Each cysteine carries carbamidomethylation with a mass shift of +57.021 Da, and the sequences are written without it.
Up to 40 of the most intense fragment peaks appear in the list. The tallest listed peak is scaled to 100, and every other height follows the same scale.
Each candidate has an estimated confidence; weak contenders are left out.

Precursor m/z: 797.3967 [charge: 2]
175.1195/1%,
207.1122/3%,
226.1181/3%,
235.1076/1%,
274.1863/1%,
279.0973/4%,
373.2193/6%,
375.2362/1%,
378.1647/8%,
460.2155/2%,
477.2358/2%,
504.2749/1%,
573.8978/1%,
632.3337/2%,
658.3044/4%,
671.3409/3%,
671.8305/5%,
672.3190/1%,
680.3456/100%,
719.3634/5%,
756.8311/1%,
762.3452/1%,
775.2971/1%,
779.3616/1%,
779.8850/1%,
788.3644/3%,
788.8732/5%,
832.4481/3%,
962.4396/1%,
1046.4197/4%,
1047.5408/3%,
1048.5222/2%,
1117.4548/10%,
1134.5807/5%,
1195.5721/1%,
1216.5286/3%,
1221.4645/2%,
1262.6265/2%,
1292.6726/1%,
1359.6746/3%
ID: SFPQSSQLSQETVR
How sure: near certain
Modified residues: none; Molecular formula: C67H108N20O25; Theoretical neutral mass: 1592.7794 Da; Precursor mass error: -0.4 ppm; Matched intensity: 73%; Measured neutral mass: 1592.779 Da
Peaks accounted for:
* 175.1195 = y(1)
* 274.1863 = y(2)
* 375.2362 = y(3)
* 504.2749 = y(4)
* 632.3337 = y(5)
* 719.3634 = y(6)
* 832.4481 = y(7)
* 1047.5408 = y(9)
* 1134.5807 = y(10)
* 1262.6265 = y(11)
* 1359.6746 = y(12)
* 680.3456 = y(12)^2+
* 235.1076 = b(2)
* 460.2155 = b(4)
* 762.3452 = b(7)
* 962.4396 = b(9)
* 671.3409 = y(12)-H2O^2+
* 671.8305 = y(12)-NH3^2+
* 207.1122 = a(2)
* 788.8732 = precursor-NH3^2+
* 226.1181 = internal-PQ

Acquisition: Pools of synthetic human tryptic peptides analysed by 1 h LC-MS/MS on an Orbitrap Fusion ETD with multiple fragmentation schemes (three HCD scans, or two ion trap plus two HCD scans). Fragmentation by HCD. No biological sample was used; the peptides were synthesised.